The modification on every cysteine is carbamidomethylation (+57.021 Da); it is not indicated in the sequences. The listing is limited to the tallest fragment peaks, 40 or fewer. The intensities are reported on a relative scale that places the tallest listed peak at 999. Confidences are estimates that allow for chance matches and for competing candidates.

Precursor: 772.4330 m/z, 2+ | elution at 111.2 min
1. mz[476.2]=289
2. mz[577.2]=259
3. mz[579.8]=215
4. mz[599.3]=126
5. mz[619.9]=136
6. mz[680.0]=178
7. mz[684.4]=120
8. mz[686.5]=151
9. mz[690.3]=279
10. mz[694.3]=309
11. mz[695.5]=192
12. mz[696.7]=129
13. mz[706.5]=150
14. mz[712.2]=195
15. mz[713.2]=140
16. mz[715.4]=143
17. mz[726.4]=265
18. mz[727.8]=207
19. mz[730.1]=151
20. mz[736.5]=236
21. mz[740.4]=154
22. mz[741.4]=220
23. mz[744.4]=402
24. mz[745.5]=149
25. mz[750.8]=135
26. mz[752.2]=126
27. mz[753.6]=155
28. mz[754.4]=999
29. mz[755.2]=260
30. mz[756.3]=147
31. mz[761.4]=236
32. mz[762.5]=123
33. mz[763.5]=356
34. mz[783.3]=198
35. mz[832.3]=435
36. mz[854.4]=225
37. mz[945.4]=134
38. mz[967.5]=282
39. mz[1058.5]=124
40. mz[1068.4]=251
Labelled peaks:
* 476.2 = y4
* 577.2 = y5
* 690.3 = y6
* 761.4 = y7
* 832.3 = y8
* 945.4 = y9
* 599.3 = b6
* 712.2 = b7
* 783.3 = b8
* 854.4 = b9
* 967.5 = b10
* 1068.4 = b11
* 694.3 = b7-H2O
* 763.5 = p-H2O(2+)
* 762.5 = y7 isotope
Candidates, best first:
* [+26.0157]-AALESTLAAITESLK (35%)

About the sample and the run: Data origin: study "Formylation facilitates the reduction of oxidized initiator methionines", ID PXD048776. This sample is of Escherichia coli origin. Recorded for this sample: method: C18 nanoLC, Orbitrap Fusion Lumos, positive mode, DDA CID. Protease used: trypsin. MS2 fragmentation method: CID. MS2 resolution: low (0.5 m/z tolerance).